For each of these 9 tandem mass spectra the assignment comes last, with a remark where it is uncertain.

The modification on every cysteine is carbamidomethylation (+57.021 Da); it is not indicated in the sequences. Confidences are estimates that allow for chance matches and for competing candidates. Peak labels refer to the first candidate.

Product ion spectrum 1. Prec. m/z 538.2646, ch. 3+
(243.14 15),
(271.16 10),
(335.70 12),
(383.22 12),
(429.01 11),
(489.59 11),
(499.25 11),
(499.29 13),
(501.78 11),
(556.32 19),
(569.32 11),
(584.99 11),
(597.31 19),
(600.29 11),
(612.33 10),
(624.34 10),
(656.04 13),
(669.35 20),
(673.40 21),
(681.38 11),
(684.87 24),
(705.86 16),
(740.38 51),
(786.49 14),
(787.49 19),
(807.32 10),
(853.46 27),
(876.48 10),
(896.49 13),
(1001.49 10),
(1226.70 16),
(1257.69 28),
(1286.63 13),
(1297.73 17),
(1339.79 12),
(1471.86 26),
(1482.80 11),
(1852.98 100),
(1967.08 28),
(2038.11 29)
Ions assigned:
m/z 673.40: y5
m/z 786.49: y6
m/z 705.86: y10 2+
m/z 740.38: y11-H2O 2+
Candidates, best first:
  DSM[Oxidation]YWQILYHIK (toss-up)

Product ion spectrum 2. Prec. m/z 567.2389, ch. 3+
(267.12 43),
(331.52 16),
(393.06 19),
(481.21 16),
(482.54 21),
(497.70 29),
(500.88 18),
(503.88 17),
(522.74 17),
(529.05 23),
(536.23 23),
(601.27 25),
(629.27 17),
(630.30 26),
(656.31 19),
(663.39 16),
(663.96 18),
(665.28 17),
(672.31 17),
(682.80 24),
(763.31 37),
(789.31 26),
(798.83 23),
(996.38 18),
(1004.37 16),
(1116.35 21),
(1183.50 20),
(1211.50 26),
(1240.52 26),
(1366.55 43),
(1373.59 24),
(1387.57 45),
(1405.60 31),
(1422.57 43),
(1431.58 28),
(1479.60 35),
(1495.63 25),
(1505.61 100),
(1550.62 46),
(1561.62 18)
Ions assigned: nothing assigned
Candidates, best first: not identified

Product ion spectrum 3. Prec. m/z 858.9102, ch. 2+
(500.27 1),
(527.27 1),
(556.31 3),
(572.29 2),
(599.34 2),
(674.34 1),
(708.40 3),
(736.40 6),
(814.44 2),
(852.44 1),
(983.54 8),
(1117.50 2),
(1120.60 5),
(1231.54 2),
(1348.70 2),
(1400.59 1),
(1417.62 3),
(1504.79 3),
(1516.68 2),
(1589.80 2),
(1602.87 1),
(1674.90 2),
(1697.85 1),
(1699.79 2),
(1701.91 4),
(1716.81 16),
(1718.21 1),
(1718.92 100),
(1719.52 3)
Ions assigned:
m/z 572.29: y4
m/z 1117.50: y9
m/z 1231.54: y10
m/z 1417.62: y11
m/z 1516.68: y12
m/z 1400.59: y11-NH3
m/z 1716.81: precursor
Candidates, best first:
  ISVWNSDTQNPYHR (very likely)
Modified residues: none | Bond coverage: 5 of 13 | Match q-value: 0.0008 | Taxon: Mus musculus | Termini: one end was not made by the enzyme | Residues whose order the peaks leave open: I1-S2, S6-N10, P11-R14

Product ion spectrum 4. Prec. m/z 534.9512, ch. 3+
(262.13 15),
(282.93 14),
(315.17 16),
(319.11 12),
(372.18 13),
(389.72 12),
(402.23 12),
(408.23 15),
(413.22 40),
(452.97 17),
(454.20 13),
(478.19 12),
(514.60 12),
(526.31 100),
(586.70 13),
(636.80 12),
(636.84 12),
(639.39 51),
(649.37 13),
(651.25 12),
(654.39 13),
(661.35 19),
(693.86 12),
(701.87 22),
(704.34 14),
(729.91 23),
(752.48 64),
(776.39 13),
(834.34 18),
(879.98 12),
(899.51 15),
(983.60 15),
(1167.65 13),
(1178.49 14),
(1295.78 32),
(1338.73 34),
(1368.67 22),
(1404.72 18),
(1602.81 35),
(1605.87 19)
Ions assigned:
m/z 413.22: y3
m/z 526.31: y4
m/z 639.39: y5
m/z 752.48: y6
m/z 899.51: y7
m/z 701.87: y11 2+
m/z 315.17: b3
m/z 704.34: b6
m/z 1338.73: y11-CH4SO
m/z 834.34: b7-NH3
Candidates, best first:
  SLNQNFM[Oxidation]LIITHR (near certain)
Modified residues: oxidation on M7 | Bond coverage: 7 of 12 | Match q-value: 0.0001 | Taxon: Mus musculus | Termini: one end was not made by the enzyme | Residues whose order the peaks leave open: S1-L2, Q4-F6, T11-R13

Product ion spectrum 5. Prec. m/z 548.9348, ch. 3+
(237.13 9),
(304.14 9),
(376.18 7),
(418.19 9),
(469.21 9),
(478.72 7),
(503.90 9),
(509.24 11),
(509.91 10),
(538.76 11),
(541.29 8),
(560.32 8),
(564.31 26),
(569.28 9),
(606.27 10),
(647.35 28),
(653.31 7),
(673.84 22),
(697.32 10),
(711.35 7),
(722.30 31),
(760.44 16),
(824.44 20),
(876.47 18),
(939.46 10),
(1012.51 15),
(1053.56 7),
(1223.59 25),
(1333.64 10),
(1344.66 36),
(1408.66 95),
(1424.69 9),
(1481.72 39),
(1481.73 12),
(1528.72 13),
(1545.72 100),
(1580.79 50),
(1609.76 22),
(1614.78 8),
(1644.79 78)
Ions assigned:
m/z 564.31: y4
m/z 711.35: y5
m/z 824.44: y6
m/z 939.46: y7
m/z 538.76: y8 2+
m/z 1223.59: y9
m/z 1408.66: y11
m/z 1545.72: y12
m/z 237.13: b2
m/z 569.28: b5
m/z 647.35: y5-CH4SO
m/z 760.44: y6-CH4SO
m/z 1012.51: y8-CH4SO
m/z 1333.64: y10-H2O
m/z 1344.66: y11-CH4SO
m/z 1481.73: y12-CH4SO
m/z 1528.72: y12-NH3
m/z 653.31: b11-H2O 2+
m/z 1644.79: precursor
Candidates, best first:
  VHGQFHDLM[Oxidation]ELFR (near certain)
Modified residues: oxidation on M9 | Bond coverage: 8 of 12 | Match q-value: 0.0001 | Termini: one end was not made by the enzyme | Residues whose order the peaks leave open: G3-Q4, E10-R13

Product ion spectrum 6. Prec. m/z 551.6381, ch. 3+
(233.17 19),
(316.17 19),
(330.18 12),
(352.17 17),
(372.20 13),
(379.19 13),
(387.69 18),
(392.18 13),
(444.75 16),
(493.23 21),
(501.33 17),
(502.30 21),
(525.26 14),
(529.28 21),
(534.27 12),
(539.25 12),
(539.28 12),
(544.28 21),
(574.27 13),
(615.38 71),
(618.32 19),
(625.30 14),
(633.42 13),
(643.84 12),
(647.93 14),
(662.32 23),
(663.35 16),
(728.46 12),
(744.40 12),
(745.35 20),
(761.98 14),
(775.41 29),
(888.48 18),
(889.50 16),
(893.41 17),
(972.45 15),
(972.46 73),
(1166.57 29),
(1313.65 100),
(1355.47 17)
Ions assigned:
m/z 525.26: y4
m/z 662.32: y5
m/z 775.41: y6
m/z 888.48: y7
m/z 444.75: y7 2+
m/z 1166.57: y9
m/z 1313.65: y10
m/z 379.19: y3-H2O
m/z 392.18: int DYL
m/z 539.25: int IFDY
Candidates, best first:
  LLIFDYLLHQYSK (near certain)
Modified residues: none | Bond coverage: 6 of 12 | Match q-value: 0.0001 | Taxon: Mus musculus | Termini: one end was not made by the enzyme | Residues whose order the peaks leave open: D5-Y6, Q10-K13

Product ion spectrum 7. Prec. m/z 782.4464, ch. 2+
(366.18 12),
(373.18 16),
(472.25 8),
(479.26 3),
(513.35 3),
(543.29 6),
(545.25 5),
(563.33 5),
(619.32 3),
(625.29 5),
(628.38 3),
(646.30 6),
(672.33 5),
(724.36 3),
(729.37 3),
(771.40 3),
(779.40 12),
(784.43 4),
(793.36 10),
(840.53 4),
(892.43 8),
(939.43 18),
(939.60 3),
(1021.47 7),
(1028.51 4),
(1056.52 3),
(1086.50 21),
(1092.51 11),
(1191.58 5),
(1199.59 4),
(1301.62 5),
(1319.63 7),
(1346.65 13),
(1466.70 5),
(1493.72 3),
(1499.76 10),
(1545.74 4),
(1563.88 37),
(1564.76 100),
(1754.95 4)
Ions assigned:
m/z 513.35: y4
m/z 628.38: y5
m/z 840.53: y7
m/z 939.60: y8
m/z 625.29: b6
m/z 724.36: b7
m/z 1563.88: precursor
Candidates, best first:
  GTDTHLVLVDLRPK (likely)

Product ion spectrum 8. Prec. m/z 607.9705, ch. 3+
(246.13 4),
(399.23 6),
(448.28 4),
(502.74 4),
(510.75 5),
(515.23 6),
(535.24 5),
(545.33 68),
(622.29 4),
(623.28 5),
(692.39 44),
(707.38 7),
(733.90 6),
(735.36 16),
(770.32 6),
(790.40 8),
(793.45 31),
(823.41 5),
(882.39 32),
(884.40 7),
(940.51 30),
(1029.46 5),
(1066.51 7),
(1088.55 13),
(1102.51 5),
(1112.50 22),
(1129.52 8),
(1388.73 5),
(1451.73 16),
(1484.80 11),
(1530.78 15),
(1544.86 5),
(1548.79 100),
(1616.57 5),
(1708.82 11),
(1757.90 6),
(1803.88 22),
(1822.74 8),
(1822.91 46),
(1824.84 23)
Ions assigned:
m/z 448.28: y4
m/z 545.33: y5
m/z 692.39: y6
m/z 793.45: y7
m/z 940.51: y8
m/z 1451.73: y13
m/z 1548.79: y14
m/z 1708.82: y15
m/z 735.36: b7
m/z 882.39: b8
m/z 1029.46: b9
m/z 515.23: b9 2+
m/z 1484.80: y14-CH4SO
m/z 1530.78: y14-H2O
m/z 1066.51: b10-CH4SO
m/z 1112.50: b10-H2O
m/z 246.13: a2
Candidates, best first:
  LCPHGGLM[Oxidation]FTFPSLTK (near certain)
Modified residues: oxidation on M8 | Bond coverage: 9 of 15 | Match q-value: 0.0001 | Taxon: Mus musculus | Termini: one end was not made by the enzyme | Residues whose order the peaks leave open: H4-L7, S13-K16

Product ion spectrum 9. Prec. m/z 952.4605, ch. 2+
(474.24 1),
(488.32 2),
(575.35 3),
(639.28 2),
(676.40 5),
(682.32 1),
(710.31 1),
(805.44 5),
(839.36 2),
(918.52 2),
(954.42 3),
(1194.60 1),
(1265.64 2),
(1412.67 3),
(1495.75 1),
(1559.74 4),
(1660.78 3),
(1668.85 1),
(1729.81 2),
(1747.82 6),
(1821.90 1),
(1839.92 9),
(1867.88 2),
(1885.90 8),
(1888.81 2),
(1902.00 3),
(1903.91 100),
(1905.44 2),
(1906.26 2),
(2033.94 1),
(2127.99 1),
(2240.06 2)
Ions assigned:
m/z 488.32: y4
m/z 1194.60: y10
m/z 1265.64: y11
m/z 1412.67: y12
m/z 1559.74: y13
m/z 1660.78: y14
m/z 1747.82: y15
m/z 639.28: b6
m/z 710.31: b7
m/z 839.36: b8
m/z 474.24: b5-H2O
m/z 682.32: a7
m/z 1903.91: precursor
Candidates, best first:
  GVSTFM[Oxidation]AEM[Dioxidation]LETASILR (very likely)
Modified residues: oxidation on M6 and dioxidation on M9 | Bond coverage: 8 of 16 | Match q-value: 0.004 | Taxon: Mus musculus | Residues whose order the peaks leave open: G1-V2, M9-A13, S14-R17

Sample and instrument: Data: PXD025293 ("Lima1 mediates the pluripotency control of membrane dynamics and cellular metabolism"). This sample is of Mus musculus origin. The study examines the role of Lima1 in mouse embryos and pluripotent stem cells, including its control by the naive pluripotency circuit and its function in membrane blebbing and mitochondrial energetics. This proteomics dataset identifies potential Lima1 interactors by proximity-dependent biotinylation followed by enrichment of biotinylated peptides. For digestion, trypsin was used. Acquisition instrument: timsTOF Pro. Processing: isotope clusters collapsed and converted to charge 1; other peaks left as measured.